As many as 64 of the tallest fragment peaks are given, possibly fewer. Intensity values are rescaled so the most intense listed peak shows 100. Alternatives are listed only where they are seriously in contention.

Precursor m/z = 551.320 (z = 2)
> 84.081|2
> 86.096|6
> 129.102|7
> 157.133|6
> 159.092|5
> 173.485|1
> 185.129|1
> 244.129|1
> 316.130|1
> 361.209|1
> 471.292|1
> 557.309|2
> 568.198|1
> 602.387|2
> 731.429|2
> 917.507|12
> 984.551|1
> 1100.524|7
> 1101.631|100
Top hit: AIWELKKDV
ID confidence: uncertain, 60%
Runners-up: AIWEKIKDV [outside chance, 30%]
Measured neutral mass: 1100.625 Da
Assignments (top candidate):
> 84.081|2 (Imm-K-NH3)
> 86.096|6 (Imm-L/I)
> 129.102|7 (?)
> 157.133|6 (a(2))
> 159.092|5 (Imm-W)
> 173.485|1 (?)
> 185.129|1 (b(2))
> 244.129|1 (?)
> 316.130|1 (?)
> 361.209|1 (y(3))
> 471.292|1 (y(4)-H2O)
> 557.309|2 (internal WELK)
> 568.198|1 (?)
> 602.387|2 (y(5))
> 731.429|2 (y(6))
> 917.507|12 (y(7))
> 984.551|1 (b(8))
> 1100.524|7 (?)
> 1101.631|100 (precursor)

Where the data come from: The biological source of the sample is Homo sapiens. Sample preparation did not include digestion with a protease. MS/MS acquired on Orbitrap Fusion.